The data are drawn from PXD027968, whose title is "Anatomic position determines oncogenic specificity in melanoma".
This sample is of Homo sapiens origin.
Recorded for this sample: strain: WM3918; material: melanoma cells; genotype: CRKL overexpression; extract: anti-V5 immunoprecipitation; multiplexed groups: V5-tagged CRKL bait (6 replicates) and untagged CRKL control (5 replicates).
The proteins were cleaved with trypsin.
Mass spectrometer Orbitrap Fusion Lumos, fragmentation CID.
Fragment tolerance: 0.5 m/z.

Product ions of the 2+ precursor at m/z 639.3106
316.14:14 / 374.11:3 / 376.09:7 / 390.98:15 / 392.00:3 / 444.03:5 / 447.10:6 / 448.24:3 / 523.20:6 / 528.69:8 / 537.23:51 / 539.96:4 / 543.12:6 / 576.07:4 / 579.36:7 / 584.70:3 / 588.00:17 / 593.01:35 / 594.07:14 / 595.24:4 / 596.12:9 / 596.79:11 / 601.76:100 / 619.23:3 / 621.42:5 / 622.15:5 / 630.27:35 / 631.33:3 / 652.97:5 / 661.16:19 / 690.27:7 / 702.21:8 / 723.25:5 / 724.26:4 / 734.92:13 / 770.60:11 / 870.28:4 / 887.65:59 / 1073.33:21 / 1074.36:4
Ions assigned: y3 = 390.98 | y5 = 576.07 | y6 = 690.27 | b3 = 588.00 | b4 = 702.21 | b7 = 1073.33 | b6-NH3 = 870.28 | a2 = 447.10 | prec-H2O 2+ = 630.27 | y3 13C = 392.00 | b7 13C = 1074.36
Rank 1: (+229.16)-MNINGQWEG (confidence 98%)
Mass error: -0.5 ppm | Intensity explained: 23% | Source protein: Crk-like protein (CRKL, P46109) | Organism: Homo sapiens | Observed mass: 1276.607 Da | Termini: one end was not made by the enzyme | Residues whose order the peaks leave open: M1-I3, G5-Q6, E8-G9